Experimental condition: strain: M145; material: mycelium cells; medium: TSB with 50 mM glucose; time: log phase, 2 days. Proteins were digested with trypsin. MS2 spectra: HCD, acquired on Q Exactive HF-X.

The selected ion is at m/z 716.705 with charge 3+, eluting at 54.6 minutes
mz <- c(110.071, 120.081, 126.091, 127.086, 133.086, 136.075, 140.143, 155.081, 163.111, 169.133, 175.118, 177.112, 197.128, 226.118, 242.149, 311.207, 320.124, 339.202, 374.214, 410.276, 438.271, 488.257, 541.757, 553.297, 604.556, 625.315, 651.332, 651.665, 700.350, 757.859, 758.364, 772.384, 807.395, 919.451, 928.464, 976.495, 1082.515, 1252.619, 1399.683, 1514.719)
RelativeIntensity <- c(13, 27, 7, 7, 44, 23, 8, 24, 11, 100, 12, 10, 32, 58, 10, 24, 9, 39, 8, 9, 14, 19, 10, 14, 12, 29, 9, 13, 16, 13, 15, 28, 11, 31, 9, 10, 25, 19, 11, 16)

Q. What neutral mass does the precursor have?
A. In daltons, 2147.093, from (m/z − 1.00728) × 3.

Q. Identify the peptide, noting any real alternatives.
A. PVPGALVDFGLYFFHNAQR
Assignment confidence: very high, 99%

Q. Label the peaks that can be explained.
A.
175.12: y1
374.21: y3
488.26: y4
625.32: y5
772.38: y6
919.45: y7
1082.52: y8
541.76: y8²⁺
1252.62: y10
1399.68: y11
700.35: y11²⁺
1514.72: y12
757.86: y12²⁺
807.40: y13²⁺
976.50: y17²⁺
651.33: y17³⁺
197.13: b2
169.13: a2
127.09: internal-PG-CO
155.08: internal-PG
226.12: internal-PGA
242.15: internal-GAL
320.12: internal-DFG
339.20: internal-PGAL
438.27: internal-PGALV
553.30: internal-PGALVD
110.07: H immonium
120.08: F immonium
136.08: Y immonium
651.67: y17³⁺ isotope
758.36: y12²⁺ isotope